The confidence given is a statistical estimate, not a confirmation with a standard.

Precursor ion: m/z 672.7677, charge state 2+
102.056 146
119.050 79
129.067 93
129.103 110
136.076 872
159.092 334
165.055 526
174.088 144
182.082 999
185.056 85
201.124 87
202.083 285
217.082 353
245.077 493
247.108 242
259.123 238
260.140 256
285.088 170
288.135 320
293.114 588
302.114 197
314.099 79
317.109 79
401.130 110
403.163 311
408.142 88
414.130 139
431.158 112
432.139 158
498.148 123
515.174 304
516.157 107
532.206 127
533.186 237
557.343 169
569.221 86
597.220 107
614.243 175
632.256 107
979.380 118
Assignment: NSDDTVTWDEY
Confidence in the match: 99%
Molecular formula: C57H77N13O25
Calculated mass: 1343.5154 Da
Error: +4.1 ppm
Protein match: Reticulocalbin-2 (RCN2, Q14257)
Protein's organism: Homo sapiens
Neutral mass: 1343.521 Da
Stretches of unproven order: N1-S2, T7-E10
What each peak is:
| m/z | ion |
|---|---|
| 182.08 | y1 |
| 202.08 | b2 |
| 317.11 | b3 |
| 432.14 | b4 |
| 533.19 | b5 |
| 632.26 | b6 |
| 293.11 | y2-H2O |
| 408.14 | y3-H2O |
| 185.06 | b2-NH3 |
| 414.13 | b4-H2O |
| 515.17 | b5-H2O |
| 516.16 | b5-NH3 |
| 614.24 | b6-H2O |
| 174.09 | a2 |
| 201.12 | internal-TV |
| 217.08 | internal-DT |
| 245.08 | internal-DE |
| 260.14 | internal-TW-CO |
| 288.14 | internal-TW |
| 302.11 | internal-WD |
| 403.16 | internal-TWD |
| 431.16 | internal-WDE |
| 532.21 | internal-TWDE |
| 102.06 | imm. E |
| 136.08 | imm. Y |
| 159.09 | imm. W |

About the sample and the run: This one is from Homo sapiens. Sample details: extract: MHC class I immunoprecipitated peptides. Enzyme: none (no digestion step). MS used: orbitrap.